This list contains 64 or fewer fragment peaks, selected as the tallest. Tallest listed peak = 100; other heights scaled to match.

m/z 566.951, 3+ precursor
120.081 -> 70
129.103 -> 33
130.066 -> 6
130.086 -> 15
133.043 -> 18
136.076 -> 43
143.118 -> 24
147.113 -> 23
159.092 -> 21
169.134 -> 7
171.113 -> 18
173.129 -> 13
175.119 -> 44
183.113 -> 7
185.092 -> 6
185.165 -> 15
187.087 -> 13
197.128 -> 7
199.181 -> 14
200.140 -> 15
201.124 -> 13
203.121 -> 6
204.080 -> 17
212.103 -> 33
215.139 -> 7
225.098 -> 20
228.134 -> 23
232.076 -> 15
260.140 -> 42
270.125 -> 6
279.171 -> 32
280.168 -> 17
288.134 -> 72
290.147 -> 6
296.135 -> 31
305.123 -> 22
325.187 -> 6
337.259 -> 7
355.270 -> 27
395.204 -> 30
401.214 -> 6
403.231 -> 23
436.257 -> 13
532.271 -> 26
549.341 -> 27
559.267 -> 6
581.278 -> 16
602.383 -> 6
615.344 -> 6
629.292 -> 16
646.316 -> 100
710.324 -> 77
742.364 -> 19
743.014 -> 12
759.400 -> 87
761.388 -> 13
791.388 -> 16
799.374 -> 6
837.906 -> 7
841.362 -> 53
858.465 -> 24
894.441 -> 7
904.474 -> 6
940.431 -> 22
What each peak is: 175.12 y(1), 290.15 y(2), 403.23 y(3), 532.27 y(4), 646.32 y(5), 759.40 y(6), 858.47 y(7), 225.10 b(2), 296.14 b(3), 395.20 b(4), 581.28 b(5), 710.32 b(6), 841.36 b(7), 940.43 b(8), 629.29 y(5)-NH3, 742.36 y(6)-NH3, 143.12 int. AV-CO, 171.11 int. AV, 200.14 int. LN-CO, 228.13 int. LN, 159.09 imm. W
Call: SHAVWEMVLNELDR
ID confidence: 90%
Calculated monoisotopic mass: 1697.8195 Da
Intensity explained: 48%
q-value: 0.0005
Observed mass: 1697.831 Da

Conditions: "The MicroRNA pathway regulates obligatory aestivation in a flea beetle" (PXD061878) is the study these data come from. The sample originates from Psylliodes chrysocephalus. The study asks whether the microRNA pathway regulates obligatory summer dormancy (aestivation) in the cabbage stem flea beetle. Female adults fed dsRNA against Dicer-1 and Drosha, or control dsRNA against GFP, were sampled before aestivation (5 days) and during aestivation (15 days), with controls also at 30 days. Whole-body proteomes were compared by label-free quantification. Proteins were cut into peptides with trypsin. How were the spectra acquired? On Q Exactive, using HCD.